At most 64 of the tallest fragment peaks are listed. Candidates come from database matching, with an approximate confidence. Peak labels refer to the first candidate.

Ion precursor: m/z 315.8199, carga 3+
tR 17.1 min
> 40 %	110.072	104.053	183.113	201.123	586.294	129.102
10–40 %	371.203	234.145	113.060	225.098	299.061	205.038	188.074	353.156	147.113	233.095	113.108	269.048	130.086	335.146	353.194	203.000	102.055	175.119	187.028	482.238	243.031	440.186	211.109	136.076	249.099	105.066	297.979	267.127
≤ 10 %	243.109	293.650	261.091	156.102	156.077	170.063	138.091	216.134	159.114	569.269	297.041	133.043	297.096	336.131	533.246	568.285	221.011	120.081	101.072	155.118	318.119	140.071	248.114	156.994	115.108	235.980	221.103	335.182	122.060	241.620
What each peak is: 147.113: y1 +K, 234.145: y2 +S, 371.203: y3 +H, 586.294: y5 +SQ, 293.650: y5(2+), 261.091: b2 +ME, 129.102: y1-H2O, 130.086: y1-NH3, 216.134: y2-H2O, 353.194: y3-H2O, 482.238: y4-NH3, 241.620: y4-NH3(2+), 568.285: y5-H2O, 569.269: y5-NH3, 233.095: a2, 335.146: int SQH-H2O, 353.156: int SQH, 440.186: int SQHS, 101.072: imm(Q), 102.055: imm(E), 104.053: imm(M), 110.072: imm(H)
Interpretation: MEVSQHSK
Probability: 0.99
Also possible: n/a
Modified residues: none
Bonds covered: 5 of 7
Observed mass: 944.438 Da
Stretches of unproven order: M1-E2, S4-Q5

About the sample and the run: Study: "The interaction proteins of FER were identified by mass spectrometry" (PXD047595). Taxonomy: Arabidopsis thaliana. Experimental condition: genotype: FER-GFP transgenic; treatment: FER-GFP pull-down. Proteolytic enzyme: trypsin. Spectra from Q Exactive Plus, fragmentation method HCD.